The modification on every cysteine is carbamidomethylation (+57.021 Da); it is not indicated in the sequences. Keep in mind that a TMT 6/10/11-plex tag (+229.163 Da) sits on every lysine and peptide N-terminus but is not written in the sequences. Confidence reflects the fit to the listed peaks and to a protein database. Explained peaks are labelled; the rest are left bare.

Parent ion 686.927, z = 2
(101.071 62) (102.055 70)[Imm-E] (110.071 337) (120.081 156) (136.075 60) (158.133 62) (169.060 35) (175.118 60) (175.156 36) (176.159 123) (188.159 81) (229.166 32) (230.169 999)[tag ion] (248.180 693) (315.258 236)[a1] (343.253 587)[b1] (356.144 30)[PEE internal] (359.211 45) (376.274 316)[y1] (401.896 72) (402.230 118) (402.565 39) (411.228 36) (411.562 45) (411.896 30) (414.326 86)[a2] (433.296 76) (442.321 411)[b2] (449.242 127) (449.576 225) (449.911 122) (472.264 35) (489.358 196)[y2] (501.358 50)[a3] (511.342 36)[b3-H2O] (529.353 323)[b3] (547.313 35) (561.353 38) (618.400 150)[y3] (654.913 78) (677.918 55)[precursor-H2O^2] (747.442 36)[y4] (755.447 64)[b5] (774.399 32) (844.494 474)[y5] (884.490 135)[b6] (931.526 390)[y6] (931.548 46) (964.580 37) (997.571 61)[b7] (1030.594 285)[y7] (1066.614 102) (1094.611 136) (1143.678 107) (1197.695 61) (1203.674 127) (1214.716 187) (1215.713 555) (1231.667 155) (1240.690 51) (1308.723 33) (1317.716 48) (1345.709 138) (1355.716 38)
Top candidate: LVSPEELK
Probability correct: 99%
PTMs: only the fixed ones
Molecular formula: C57[13C]8H111N11[15N]2O18
Intensity explained: 51%
Bonds covered: 7 of 7
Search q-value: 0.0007
From protein: Macro domain-containing protein (NEMVEDRAFT_v1g201589, A7RST0)
Neutral mass: 1371.839 Da

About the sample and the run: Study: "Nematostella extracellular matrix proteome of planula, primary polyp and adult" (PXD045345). Species of origin: Nematostella vectensis. Protein digestion was performed with trypsin. The mass spectrometer was Q Exactive.